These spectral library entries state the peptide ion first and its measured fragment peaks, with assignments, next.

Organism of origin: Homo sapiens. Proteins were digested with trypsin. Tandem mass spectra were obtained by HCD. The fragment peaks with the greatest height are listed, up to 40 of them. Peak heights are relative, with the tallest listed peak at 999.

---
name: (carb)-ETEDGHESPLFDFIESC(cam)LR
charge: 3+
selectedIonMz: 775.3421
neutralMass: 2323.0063
peakList:
  1400.563: 191  # b12
  1186.572: 128
  1138.463: 276  # b10
  1039.485: 390  # y8
  928.990: 155
  928.330: 318  # b8
  924.462: 261  # y7
  913.461: 89
  910.316: 148  # b8-18
  885.331: 85
  841.301: 144  # b7
  777.392: 652  # y6
  756.359: 158
  712.255: 95  # b6
  695.228: 87
  664.307: 999  # y5
  646.298: 120  # y5-18
  535.265: 326  # y4
  473.238: 131  # internal-PLFD
  272.123: 103
  263.102: 167  # internal-FD
  260.196: 91
  258.107: 87
  244.092: 125
  235.107: 88  # internal-FD-28
  233.165: 89
  230.092: 122
  229.117: 112
  228.134: 194
  202.097: 117
  201.123: 98
  191.048: 149
  187.086: 361
  175.119: 189  # y1
  173.055: 208  # b1
  159.092: 266
  147.113: 133
  136.076: 294
  129.102: 135
  120.081: 652  # immonium F
Assignment confidence: very strong, 99%

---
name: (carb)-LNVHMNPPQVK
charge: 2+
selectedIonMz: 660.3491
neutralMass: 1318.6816
peakList:
  1072.582: 121
  1044.584: 188
  950.488: 250  # y8
  909.516: 288
  881.521: 174
  813.429: 216  # y7
  808.470: 151
  752.352: 488  # b6
  735.326: 97  # b6-17
  709.345: 155
  682.390: 246  # y6
  643.341: 96
  638.308: 158  # b5
  582.302: 96  # y10^2
  568.346: 999  # y5
  507.267: 295  # b4
  475.748: 338  # y8^2
  471.293: 203  # y4
  422.240: 114  # internal-PPQV
  383.149: 141  # internal-HMN
  370.209: 155  # b3
  323.171: 172  # internal-PPQ
  271.140: 418  # b2
  269.107: 102  # internal-HM
  260.197: 98
  258.145: 107
  246.182: 208  # y2
  229.119: 359
  228.134: 300  # internal-QV
  227.176: 183
  226.119: 140  # internal-PQ
  215.139: 195
  199.181: 370
  183.113: 154
  175.119: 189
  157.097: 270  # b1
  147.113: 307  # y1
  136.076: 602
  130.086: 184  # y1-17
  129.102: 399  # a1
Assignment confidence: very strong, 99%

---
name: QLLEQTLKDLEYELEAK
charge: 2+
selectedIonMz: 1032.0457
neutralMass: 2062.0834
peakList:
  1708.856: 337  # y14
  1451.752: 446  # y12
  1350.708: 377  # y11
  1294.682: 215  # b11-17
  1237.621: 434  # y10
  1109.528: 476  # y9
  1052.555: 241  # b9-17
  1023.527: 459  # parent-17^2
  1023.037: 242  # parent-18^2
  1014.531: 194
  994.501: 347  # y8
  911.473: 238  # y15^2
  891.437: 276
  793.407: 197  # b13-18^2
  778.355: 213
  752.376: 307  # y6
  696.351: 223  # b6-17
  589.314: 207  # y5
  484.273: 231  # b4
  460.273: 365  # y4
  454.225: 215
  371.189: 216  # internal-LEQ
  355.231: 455  # b3
  347.190: 407  # y3
  338.205: 360  # b3-17
  329.179: 449  # y3-18
  258.107: 275  # internal-EQ
  243.132: 623  # internal-LE
  242.148: 808  # b2
  224.138: 305  # b2-18
  218.148: 999  # y2
  215.138: 287  # internal-TL
  214.153: 936  # a2
  212.102: 226
  197.127: 458  # internal-TL-18
  175.118: 231
  147.112: 566  # y1
  136.075: 405  # immonium Y
  130.085: 278  # y1-17
  129.101: 881  # y1-18
Assignment confidence: very strong, 99%